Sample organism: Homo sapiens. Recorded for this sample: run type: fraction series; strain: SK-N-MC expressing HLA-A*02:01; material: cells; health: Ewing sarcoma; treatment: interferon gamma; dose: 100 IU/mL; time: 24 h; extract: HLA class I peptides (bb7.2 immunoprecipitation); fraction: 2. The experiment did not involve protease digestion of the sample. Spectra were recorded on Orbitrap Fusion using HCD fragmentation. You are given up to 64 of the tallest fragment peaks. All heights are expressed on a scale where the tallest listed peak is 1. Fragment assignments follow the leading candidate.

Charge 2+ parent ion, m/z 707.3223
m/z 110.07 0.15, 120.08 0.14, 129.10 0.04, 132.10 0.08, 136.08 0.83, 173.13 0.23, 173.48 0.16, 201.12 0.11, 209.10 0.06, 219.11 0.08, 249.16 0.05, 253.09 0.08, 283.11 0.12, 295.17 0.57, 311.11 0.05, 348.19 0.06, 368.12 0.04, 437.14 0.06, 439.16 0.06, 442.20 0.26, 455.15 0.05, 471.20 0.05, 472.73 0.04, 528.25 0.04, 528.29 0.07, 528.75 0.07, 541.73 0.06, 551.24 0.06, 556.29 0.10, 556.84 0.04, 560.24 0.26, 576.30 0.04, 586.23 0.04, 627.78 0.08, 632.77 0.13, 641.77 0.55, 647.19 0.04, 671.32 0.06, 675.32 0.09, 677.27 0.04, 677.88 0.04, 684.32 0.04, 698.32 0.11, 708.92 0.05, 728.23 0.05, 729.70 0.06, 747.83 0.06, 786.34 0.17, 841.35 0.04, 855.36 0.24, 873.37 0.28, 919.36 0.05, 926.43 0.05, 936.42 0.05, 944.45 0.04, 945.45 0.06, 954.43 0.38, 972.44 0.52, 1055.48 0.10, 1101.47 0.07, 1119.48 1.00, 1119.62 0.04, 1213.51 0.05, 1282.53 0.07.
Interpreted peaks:
132.10 → y1 +L
295.17 → y2 +Y
442.20 → y3 +M(ox)
1213.51 → y10
201.12 → b2 +SL
348.19 → b3 +F
556.29 → b5 +AH
671.32 → b6 +D
786.34 → b7 +D
873.37 → b8 +S
972.44 → b9 +V
1119.48 → b10 +M(ox)
560.24 → b10^2+
1282.53 → b11 +Y
641.77 → b11^2+
855.36 → b8-18
954.43 → b9-18
1055.48 → b10-64
1101.47 → b10-18
551.24 → b10-18^2+
632.77 → b11-18^2+
173.13 → a2
528.29 → a5
944.45 → a9
675.32 → precursor-64^2+
698.32 → precursor-18^2+
209.10 → int(AH)
219.11 → int(FA)
253.09 → int(HD)
283.11 → int(M(ox)Y-28)
311.11 → int(M(ox)Y)
368.12 → int(HDD)
439.16 → int(AHDD)
455.15 → int(HDDS)
471.20 → int(FAHD)
110.07 → imm H
120.08 → imm F
136.08 → imm Y
Peptide matches: {"SLFAHDDSVM(ox)YL": 0.99}
Modifications: oxidation on M10
Theoretical neutral mass: 1412.6282 Da
Precursor error: +1.3 ppm
Matched intensity: 84%
Cleavages seen: 9 of 11
From protein: WD repeat-containing protein 3 (WDR3, Q9UNX4)
Organism: Homo sapiens
Residues whose order the peaks leave open: S1-L2, A4-H5